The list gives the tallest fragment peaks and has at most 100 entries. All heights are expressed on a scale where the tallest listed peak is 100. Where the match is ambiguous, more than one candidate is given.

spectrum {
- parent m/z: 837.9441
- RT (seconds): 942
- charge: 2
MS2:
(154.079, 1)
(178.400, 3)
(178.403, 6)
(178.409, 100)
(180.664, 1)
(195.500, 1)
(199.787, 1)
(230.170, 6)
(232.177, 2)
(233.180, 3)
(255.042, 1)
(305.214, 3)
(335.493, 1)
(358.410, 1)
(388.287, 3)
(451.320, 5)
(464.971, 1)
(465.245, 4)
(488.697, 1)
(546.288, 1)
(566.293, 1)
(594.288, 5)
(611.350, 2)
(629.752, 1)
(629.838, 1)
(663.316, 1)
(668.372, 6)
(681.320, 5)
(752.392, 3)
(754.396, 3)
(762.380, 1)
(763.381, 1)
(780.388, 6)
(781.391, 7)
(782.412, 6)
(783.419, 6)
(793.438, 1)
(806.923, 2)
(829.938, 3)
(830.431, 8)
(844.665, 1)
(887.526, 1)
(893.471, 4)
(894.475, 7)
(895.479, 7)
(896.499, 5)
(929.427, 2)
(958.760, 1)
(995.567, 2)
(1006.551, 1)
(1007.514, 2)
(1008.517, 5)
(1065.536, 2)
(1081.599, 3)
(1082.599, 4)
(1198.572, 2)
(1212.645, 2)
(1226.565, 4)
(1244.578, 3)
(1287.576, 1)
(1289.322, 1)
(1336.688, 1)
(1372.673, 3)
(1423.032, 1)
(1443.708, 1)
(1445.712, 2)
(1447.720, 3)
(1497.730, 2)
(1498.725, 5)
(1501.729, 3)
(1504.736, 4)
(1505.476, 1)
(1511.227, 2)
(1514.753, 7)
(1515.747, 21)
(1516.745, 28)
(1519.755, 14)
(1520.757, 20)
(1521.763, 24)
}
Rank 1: [+304.2071]-C[+57.0215]ESVINGC[+57.0215]K[+304.2071]
Confidence in the match: 90%
Molecular formula: C57[13C]14H121N15[15N]4O22S2
Calculated mass: 1673.8726 Da
Cleavages seen: 8 of 8
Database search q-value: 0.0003
Source protein: Neurogenic locus notch homolog protein 1 (NOTCH1, P46531)
Residues: 1304-1312
Organism: Homo sapiens
Ion assignments: 305.214 cleaved tag | 451.320 y1+ | 465.245 b1+ | 566.293 a2+ | 594.288 b2+ | 611.350 y2+ | 668.372 y3+ | 681.320 b3+ | 752.392 a4+ | 762.380 b4-H2O+ | 780.388 b4+ | 782.412 y4+ | 893.471 b5+ | 1007.514 b6+ | 1081.599 y7+

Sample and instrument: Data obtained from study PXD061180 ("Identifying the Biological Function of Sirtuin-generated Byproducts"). The biological source of the sample is Homo sapiens. Recorded for this sample: strain: HCT116; material: cell lysate; extract: soluble fraction after 48-58 °C heat gradient; multiplexed treatments: water control, O-acetyl-ADP-ribose, ADP-ribose, nicotinamide, NAD, AMP (1 mM each). Peptides were generated by digestion with trypsin. Instrument = Orbitrap Fusion Lumos; fragmentation = HCD.